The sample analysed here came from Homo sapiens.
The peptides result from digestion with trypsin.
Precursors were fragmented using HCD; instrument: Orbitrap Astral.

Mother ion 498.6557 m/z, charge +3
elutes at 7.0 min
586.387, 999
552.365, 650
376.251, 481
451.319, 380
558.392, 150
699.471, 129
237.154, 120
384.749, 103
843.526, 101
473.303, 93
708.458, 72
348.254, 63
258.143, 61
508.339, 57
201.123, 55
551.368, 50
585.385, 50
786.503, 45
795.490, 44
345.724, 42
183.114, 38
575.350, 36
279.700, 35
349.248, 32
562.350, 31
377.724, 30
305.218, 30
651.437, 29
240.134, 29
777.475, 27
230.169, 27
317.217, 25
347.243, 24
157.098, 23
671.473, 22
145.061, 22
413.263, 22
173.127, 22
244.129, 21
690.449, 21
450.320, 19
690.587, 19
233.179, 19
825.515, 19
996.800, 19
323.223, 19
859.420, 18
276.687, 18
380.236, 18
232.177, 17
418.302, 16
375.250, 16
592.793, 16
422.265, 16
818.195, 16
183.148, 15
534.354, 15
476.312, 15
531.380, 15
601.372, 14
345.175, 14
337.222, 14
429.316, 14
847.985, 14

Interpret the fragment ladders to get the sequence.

Precursor record: m/z 498.6557 | charge 3+ | neutral mass 1492.945 Da.

y series, read from the C-terminus, beginning at water plus a proton (19.018):
y1 451.319: +432.301 = K(+304.21)
y2 552.365: +101.046 = T
y3 651.437: +99.072 = V
y4 708.458: +57.021 = G
y5 795.490: +87.032 = S
Mass difference, last y ion to MH+: 698.46 = an unresolved gap

From a start of one proton (1.007), the b ions read from the N-terminal end:
b1 376.251: +375.244 = A with the terminal +304.21
b2 473.303: +97.052 = P
b3 586.387: +113.084 = L/I
b4 699.471: +113.084 = L/I
b5 786.503: +87.032 = S
b6 843.526: +57.023 = G
From the end of the b ladder to the whole peptide (MH+, less water): 632.42 = an unresolved gap

The peptide comes out as [TMTpro]-APIISGVTK[TMTpro], calculated mass 1492.947 Da. These steps cannot tell L from I.

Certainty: near certain, 99%
Marked peaks:
145.061,internal-SG
157.098,internal-GV
173.127,internal-IS-CO
183.114,internal-IS-H2O
201.123,internal-IS
240.134,internal-ISG-H2O
244.129,internal-SGV
258.143,internal-ISG
276.687,y2^2+
317.217,y3-H2O^2+
345.175,internal-SGVT
345.724,y4-H2O^2+
348.254,a1
376.251,b1
451.319,y1
473.303,b2
534.354,y2-H2O
552.365,y2
558.392,a3
586.387,b3
651.437,y3
671.473,a4
690.449,y4-H2O
699.471,b4
708.458,y4
777.475,y5-H2O
786.503,b5
795.490,y5
825.515,b6-H2O
843.526,b6